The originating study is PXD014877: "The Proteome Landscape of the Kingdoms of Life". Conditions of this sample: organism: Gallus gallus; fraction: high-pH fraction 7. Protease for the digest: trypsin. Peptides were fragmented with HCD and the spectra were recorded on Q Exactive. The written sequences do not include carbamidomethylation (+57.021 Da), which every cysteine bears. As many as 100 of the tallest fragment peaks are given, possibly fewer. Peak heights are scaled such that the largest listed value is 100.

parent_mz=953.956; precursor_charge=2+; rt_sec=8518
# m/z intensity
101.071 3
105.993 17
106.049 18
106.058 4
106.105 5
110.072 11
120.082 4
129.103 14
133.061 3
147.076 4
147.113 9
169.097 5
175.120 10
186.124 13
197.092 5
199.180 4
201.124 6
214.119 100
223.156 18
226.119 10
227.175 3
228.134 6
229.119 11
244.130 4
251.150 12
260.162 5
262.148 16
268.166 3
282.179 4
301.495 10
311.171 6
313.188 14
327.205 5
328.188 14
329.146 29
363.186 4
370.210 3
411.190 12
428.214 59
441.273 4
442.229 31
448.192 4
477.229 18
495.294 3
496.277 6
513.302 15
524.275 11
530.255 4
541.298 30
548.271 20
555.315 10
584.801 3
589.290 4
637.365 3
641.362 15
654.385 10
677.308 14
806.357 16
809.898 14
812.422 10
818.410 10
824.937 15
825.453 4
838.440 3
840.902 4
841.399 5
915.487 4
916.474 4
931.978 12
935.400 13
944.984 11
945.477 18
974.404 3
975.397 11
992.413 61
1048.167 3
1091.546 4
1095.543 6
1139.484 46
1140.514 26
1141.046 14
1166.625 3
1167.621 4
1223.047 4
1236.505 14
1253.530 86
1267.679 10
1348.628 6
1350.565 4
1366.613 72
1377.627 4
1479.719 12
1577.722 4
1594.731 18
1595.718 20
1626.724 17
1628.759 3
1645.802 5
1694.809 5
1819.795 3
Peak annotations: 147.113 y1, 363.186 y3, 477.229 y4, 548.271 y5, 677.308 y6, 806.357 y7, 935.400 y8, 992.413 y9, 1139.484 y10, 1253.530 y11, 1366.613 y12, 1479.719 y13, 1594.731 y14, 214.119 b2, 313.188 b3, 428.214 b4, 541.298 b5, 654.385 b6, 915.487 b8, 1645.802 b15, 129.103 y1-H2O, 244.130 y2-H2O, 530.255 y5-H2O, 974.404 y9-H2O, 975.397 y9-NH3, 1236.505 y11-NH3, 1348.628 y12-H2O, 1577.722 y14-NH3, 197.092 b2-NH3, 411.190 b4-NH3, 524.275 b5-NH3, 637.365 b6-NH3, 1628.759 b15-NH3, 186.124 a2, 513.302 a5, 199.180 internal-II-CO, 201.124 internal-DI-CO, 227.175 internal-II, 228.134 internal-IN, 229.119 internal-DI, 328.188 internal-VDI, 329.146 internal-NVD, 441.273 internal-VDII, 442.229 internal-NVDI, 120.082 imm F
Sequences that fit:
* VNVDIINFGEEEANTDK (confidence 0.99)
Mods: none | Cleavages seen: 15 of 16 | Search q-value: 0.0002 | Order taken from the database: V1-N2